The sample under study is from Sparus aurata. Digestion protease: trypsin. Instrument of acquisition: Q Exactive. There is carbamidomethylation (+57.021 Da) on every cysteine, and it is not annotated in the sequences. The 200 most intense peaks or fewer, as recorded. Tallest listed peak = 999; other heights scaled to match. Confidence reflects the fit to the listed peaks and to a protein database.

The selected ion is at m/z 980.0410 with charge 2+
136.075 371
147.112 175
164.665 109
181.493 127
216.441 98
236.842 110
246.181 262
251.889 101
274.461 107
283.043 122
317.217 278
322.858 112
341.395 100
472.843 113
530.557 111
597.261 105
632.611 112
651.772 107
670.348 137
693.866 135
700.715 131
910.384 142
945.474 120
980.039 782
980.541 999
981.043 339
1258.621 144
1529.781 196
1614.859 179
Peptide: GSLSEEAVRDLTVATIAVK
Confidence: probable, 90%
Error: -0.5 ppm; Explained intensity: 56%; Backbone bonds with an ion: 5 of 18; Protein: Bifunctional purine biosynthesis protein ATIC (ATIC, A0A671X2J0); Measured neutral mass: 1958.067 Da; Residues the ladder does not order: G1-T12, V13-T15
Ions assigned:
y1	147.112
y2	246.181
y3	317.217
b12	1258.621
b15	1529.781
b13-H2O^2	670.348
precursor^2	980.039
precursor^2+i	980.541
precursor^2+2i	981.043